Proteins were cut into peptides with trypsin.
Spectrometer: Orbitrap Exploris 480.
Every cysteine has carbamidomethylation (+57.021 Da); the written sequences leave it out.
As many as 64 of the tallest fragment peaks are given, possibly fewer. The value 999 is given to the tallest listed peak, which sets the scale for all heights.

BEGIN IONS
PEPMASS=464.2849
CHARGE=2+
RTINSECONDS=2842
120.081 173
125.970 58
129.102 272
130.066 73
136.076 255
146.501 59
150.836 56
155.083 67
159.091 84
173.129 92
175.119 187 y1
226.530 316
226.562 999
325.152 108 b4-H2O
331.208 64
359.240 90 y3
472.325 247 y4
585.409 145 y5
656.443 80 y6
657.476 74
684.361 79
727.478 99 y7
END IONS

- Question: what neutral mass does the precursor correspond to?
  Mass (neutral) 926.555 Da, computed as (m/z − 1.00728) × 2.

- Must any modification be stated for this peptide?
  Negative.

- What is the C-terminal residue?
  The residue is arginine (R).

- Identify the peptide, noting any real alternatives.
    EAAAILLAR - 0.99

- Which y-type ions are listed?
  y1, y3, y4, y5, y6 and y7.

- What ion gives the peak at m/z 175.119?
  m/z 175.119 is labelled y1, which refers to the last residue (R), charge 1+.

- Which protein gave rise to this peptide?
  Uncharacterized protein (FOMPIDRAFT_1027415, S8G4S6, Fomitopsis schrenkii), residues 203 to 211.